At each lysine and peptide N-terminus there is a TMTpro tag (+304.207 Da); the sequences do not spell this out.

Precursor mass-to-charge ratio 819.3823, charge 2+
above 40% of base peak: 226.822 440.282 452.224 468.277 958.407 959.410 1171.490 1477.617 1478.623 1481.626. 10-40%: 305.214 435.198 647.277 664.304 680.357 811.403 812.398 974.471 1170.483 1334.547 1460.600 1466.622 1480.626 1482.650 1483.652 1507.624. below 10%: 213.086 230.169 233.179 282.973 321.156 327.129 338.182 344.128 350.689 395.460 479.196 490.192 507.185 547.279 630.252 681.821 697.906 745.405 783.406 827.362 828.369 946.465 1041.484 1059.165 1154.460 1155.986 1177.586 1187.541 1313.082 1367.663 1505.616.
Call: YPDMYPDNYR [99%]
Mods: only the fixed ones
Calculated monoisotopic mass: 1636.7516 Da
Precursor error: -1.0 ppm
Backbone bonds with an ion: 6 of 9
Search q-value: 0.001
Organism: Bdellovibrio bacteriovorus
Peak assignments:
ion	m/z
intact tag	305.21
y2-NH3+	321.16
internal PDN	327.13
y2+	338.18
internal PDM	344.13
y3-NH3+	435.20
a1+	440.28
y3+	452.22
b1+	468.28
internal YPDN	490.19
y5-NH3+	647.28
y5+	664.30
b3+	680.36
a4+	783.41
b4+	811.40
y6+	827.36
y7+	958.41
y9+	1170.48

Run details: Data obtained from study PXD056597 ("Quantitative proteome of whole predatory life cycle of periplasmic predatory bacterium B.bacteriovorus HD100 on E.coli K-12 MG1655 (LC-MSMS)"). Organism(s): Bdellovibrio bacteriovorus HD100. Recorded for this sample: strain: HD100 and K-12 MG1655; material: cell pellet; genotype: wild type; medium: Ca/HEPES buffer. Digestion was done with trypsin. Instrument: Orbitrap Fusion Lumos.